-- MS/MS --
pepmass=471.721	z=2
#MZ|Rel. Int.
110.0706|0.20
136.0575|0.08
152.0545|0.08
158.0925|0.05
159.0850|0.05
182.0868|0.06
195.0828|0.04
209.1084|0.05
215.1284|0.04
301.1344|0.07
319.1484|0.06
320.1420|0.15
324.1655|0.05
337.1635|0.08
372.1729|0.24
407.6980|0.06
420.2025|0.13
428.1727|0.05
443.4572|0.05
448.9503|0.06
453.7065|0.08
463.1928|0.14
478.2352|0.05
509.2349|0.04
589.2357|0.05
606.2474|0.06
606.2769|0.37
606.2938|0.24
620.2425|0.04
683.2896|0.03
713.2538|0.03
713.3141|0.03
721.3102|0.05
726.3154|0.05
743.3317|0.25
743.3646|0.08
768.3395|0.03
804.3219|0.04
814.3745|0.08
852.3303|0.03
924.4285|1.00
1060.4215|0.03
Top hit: QAHWNMR
ID confidence: confident
Molecular formula: C40H59N15O10S
Calculated monoisotopic mass: 941.4290 Da
Bond coverage: 6 of 6
Protein: DNA protection during starvation protein (dps, P0ABT3)
Location: 49-55
Protein's organism: Escherichia coli
Observed mass: 941.427 Da
Annotated peaks: 110.07 (imm(H)) | 158.09 (y1-NH3) | 319.15 (b5++) | 337.16 (b3) | 372.17 (y5++) | 407.70 (y6++) | 420.20 (y3) | 606.28 (y4) | 726.32 (y5-NH3) | 743.33 (y5) | 768.34 (b6) | 814.37 (y6)

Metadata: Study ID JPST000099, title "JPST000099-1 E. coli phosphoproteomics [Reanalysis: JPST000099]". Sample origin: Escherichia coli. Experimental condition: extract: phosphopeptide enrichment. Cleavage enzyme: trypsin. Mass spectrometer used: TripleTOF 5600.